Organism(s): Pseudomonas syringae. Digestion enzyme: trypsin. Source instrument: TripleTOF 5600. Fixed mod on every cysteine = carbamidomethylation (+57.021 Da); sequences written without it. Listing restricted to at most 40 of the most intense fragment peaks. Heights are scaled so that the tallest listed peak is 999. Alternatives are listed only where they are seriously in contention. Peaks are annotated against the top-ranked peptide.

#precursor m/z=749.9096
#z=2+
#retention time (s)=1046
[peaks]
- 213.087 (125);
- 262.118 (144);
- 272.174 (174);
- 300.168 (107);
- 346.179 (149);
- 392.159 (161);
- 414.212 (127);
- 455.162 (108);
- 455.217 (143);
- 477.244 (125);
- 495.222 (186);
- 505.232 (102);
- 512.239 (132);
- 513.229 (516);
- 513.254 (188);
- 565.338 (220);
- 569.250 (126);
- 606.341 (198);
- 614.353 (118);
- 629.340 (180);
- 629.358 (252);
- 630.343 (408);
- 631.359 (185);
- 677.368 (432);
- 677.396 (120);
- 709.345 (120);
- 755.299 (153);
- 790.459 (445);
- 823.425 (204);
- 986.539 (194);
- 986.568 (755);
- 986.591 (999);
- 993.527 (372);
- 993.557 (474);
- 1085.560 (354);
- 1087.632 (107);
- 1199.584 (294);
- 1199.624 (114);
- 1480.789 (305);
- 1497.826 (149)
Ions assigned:
y(3) 346.179
y(5) 606.341
y(6) 677.368
y(7) 790.459
y(9) 986.568
y(10) 1087.632
b(5) 513.229
b(7) 709.345
b(5)-H2O 495.222
Sequence: [Gln->pyro-Glu]-QSVNTPVIAFIGNR
Estimated confidence: good
Modifications: cyclisation to pyroglutamate on the N-terminus
Calculated monoisotopic mass: 1497.7940 Da
Precursor mass error: +7.1 ppm
Intensity explained: 30%
Bond coverage: 6 of 13
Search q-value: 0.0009
Order taken from the database: Q1-N4, P6-V7, F10-I11, G12-R14